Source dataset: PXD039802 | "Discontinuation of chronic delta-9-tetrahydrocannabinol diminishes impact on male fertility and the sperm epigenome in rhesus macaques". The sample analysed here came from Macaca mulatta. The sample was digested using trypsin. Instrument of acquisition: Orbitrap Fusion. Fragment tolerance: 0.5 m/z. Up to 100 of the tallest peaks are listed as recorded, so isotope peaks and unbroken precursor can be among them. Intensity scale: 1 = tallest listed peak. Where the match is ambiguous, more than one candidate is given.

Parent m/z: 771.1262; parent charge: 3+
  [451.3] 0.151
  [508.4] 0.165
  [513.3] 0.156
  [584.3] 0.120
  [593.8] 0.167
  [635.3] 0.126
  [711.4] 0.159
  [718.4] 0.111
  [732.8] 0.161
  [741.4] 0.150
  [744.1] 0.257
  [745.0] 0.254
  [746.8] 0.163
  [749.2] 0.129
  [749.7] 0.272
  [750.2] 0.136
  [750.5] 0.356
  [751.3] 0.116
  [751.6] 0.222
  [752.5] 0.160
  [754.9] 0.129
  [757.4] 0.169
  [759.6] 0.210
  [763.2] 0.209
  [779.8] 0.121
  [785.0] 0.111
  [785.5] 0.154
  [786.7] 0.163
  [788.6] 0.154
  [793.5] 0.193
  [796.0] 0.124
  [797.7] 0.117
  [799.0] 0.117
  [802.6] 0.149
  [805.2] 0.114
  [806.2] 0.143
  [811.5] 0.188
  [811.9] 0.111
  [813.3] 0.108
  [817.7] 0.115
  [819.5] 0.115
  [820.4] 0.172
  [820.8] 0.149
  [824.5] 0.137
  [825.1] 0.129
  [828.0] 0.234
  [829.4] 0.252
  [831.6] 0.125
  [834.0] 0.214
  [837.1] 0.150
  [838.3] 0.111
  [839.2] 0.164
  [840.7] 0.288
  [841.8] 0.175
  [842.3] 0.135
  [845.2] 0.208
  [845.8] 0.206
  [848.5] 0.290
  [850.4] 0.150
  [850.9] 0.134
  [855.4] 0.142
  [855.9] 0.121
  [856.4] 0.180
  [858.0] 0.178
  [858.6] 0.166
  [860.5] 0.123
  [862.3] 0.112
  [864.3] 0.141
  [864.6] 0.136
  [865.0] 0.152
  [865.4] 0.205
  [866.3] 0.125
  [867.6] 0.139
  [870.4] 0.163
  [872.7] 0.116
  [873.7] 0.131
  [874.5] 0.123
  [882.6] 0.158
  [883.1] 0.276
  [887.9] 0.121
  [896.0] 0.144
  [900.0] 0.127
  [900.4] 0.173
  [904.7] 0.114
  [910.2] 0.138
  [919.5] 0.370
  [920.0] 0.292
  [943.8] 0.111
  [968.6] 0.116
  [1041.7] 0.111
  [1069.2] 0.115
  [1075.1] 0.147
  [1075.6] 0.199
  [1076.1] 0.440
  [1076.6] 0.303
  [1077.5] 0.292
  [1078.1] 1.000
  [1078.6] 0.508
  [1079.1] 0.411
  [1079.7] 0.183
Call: [TMTpro]-AALSYVSEIGK[TMTpro]APLQR (90%)
Modified residues: a TMTpro tag on the N-terminus and a TMTpro tag on K11
Monoisotopic mass: 2310.3557 Da
Mass error: +0.5 ppm
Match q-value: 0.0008
Fragment assignments: 513.3 y4, 584.3 y5, 864.6 b11(2+), 968.6 y15(2+) or a7, 1069.2 b15(2+)